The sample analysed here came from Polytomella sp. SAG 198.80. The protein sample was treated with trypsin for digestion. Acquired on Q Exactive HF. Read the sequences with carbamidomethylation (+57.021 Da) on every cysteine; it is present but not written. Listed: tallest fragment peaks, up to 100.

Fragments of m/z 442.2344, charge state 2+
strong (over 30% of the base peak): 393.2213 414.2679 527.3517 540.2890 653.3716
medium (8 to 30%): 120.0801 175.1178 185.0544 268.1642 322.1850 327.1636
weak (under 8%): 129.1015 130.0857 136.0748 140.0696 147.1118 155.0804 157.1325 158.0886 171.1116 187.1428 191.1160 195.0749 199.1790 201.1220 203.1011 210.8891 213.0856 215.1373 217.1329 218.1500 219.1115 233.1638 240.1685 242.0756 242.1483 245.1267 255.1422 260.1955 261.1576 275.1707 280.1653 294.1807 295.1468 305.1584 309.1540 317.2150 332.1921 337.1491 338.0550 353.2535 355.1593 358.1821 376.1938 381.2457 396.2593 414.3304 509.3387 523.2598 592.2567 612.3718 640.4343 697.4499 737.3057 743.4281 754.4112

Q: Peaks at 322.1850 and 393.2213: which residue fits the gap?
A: Gap: 71.0363 | Match: alanine (A) | Residue mass: 71.0371

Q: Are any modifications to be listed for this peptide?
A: Modifications to report: none.

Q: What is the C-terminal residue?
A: Arginine, R.

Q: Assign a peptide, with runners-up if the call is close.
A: ETLFAFR (prob. 0.99)

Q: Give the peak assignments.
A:
imm F 120.0801
y1-NH3 158.0886
y1 175.1178
int(TL-CO) 187.1428
int(FA-CO) 191.1160
a2 203.1011
b2-H2O 213.0856
int(TL) 215.1373
int(FA) 219.1115
int(LF-CO) 233.1638
int(LF) 261.1576
y2-NH3 305.1584
y2 322.1850
int(LFA) 332.1921
y3-NH3 376.1938
y3 393.2213
y4-NH3 523.2598
y4 540.2890
y5 653.3716

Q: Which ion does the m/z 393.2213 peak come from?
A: m/z: 393.2213 | Ion: y3 | Description: the last 3 residues (AFR), charge 1+